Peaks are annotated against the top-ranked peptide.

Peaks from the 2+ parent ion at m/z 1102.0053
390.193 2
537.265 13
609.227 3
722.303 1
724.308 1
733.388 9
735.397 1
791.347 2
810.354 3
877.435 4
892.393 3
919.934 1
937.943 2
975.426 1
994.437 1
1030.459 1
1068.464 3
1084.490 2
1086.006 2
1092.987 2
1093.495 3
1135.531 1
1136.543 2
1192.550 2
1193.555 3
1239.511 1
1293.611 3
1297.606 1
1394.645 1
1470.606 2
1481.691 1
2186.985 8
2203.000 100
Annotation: 537.27 is y4, 733.39 is y6, 877.44 is y8, 1193.56 is y12 isotope, 609.23 is b5, 1093.50 is prec-NH3 2+, 1293.61 is y13, 892.39 is b8-H2O, 1068.46 is b10, 1192.55 is y12, 791.35 is b7-H2O, 390.19 is y3, 1092.99 is prec-H2O 2+, 1470.61 is b15, 1239.51 is b12, 722.30 is b6, 1481.69 is y15, 1394.65 is y14, 1135.53 is y11
Candidate: AMQYDLSTTGGNSGSPVFNEK
Estimated confidence: 99%
Molecular formula: C93H143N25O35S | Precursor mass error: +2.8 ppm | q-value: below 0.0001 | Neutral mass: 2201.996 Da

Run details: Origin (species): Caulobacter vibrioides NA1000. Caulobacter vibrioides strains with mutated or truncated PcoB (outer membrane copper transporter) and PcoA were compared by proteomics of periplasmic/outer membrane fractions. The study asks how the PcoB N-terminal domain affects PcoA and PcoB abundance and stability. The sample: strain: NA1000; medium: PYE. Proteolysis was carried out with trypsin. Mass spectrometer: timsTOF Pro.